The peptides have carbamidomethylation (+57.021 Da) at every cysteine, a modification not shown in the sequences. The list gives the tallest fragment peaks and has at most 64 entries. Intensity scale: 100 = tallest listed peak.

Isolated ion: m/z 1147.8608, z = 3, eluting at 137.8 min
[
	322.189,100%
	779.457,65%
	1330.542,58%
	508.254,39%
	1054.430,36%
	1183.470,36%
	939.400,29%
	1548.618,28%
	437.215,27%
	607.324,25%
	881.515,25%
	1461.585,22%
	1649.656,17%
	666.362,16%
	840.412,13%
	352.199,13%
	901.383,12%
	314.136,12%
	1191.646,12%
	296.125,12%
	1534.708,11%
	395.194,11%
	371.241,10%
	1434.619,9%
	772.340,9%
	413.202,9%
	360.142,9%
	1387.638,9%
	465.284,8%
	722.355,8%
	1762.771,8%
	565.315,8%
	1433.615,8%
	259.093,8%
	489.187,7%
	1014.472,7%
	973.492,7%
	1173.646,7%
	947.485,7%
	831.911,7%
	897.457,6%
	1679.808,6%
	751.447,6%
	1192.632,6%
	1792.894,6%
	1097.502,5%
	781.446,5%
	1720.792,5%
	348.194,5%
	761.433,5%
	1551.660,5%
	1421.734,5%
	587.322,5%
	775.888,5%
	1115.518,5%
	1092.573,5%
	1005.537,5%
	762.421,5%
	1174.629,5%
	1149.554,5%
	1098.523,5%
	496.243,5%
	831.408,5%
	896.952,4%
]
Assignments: 259.093 internal EE, 296.125 internal PES-H2O, 314.136 internal PES, 322.189 y2, 352.199 b3, 360.142 internal TEE, 413.202 internal PESV, 437.215 y3, 465.284 b4, 489.187 internal TEEE, 508.254 y4, 587.322 b11-H2O 2+, 607.324 y5, 666.362 b6, 722.355 y6, 761.433 b7-H2O, 762.421 b7-NH3, 775.888 b14 2+, 831.408 b15-H2O 2+, 831.911 b15-NH3 2+, 840.412 b15 2+, 896.952 b16 2+, 897.457 b16 2+ isotope, 939.400 y8, 947.485 b17 2+, 1005.537 b9, 1054.430 y9, 1092.573 b10, 1173.646 b11-H2O, 1174.629 b11-NH3, 1183.470 y10, 1191.646 b11, 1330.542 y11, 1421.734 b13, 1461.585 y12, 1548.618 y13, 1649.656 y14, 1679.808 b15, 1762.771 y15, 1792.894 b16
Proposed sequence: TLHLSNIPESVTEEELTSMFEDCGDVADFR
Chance of being right: 0.99
Runners-up: none close
Elemental formula: C146H225N37O55S2
Intensity explained: 72%
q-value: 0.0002

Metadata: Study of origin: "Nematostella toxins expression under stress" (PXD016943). The sample comes from Nematostella vectensis. Sample details: material: whole polyps (3 females pooled); strain: North Carolina population; treatment: control (20 °C, normal conditions). Proteins were cut into peptides with trypsin. Fragmentation was carried out by HCD, with Q Exactive as the instrument.